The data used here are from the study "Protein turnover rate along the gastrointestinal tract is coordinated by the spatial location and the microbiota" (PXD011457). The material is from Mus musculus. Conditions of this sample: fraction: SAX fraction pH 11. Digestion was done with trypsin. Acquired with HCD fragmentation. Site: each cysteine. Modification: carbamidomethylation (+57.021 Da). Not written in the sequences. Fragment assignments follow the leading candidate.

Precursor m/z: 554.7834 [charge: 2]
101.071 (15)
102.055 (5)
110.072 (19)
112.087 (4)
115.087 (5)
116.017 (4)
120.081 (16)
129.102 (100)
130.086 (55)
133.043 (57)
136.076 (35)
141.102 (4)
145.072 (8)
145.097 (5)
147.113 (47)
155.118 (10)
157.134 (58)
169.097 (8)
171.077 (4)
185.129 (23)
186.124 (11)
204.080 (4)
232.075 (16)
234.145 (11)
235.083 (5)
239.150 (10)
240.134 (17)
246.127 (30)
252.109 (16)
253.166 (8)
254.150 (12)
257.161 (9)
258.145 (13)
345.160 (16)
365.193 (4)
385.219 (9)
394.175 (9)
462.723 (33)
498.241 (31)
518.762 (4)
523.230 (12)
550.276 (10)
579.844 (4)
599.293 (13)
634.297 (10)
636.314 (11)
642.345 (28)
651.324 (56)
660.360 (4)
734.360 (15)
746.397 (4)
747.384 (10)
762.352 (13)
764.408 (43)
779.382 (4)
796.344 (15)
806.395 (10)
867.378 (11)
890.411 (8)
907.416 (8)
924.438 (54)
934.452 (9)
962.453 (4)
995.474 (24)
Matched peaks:
- 112.087: imm R-NH3
- 129.102: y1-H2O
- 130.086: y1-NH3
- 133.043: imm C(cam)
- 147.113: y1
- 157.134: a2
- 185.129: b2
- 204.080: AC-CO internal
- 232.075: AC internal
- 234.145: y2
- 345.160: b3
- 394.175: y3
- 462.723: y7++
- 498.241: y8++
- 550.276: y4
- 634.297: y5-NH3
- 651.324: y5
- 746.397: y6-H2O
- 747.384: y6-NH3
- 764.408: y6
- 907.416: y7-NH3
- 924.438: y7
- 962.453: b8
- 995.474: y8
Peptide call: LACITRCSK
P(correct): 99%
Modifications: only the fixed ones | Residues the ladder does not order: none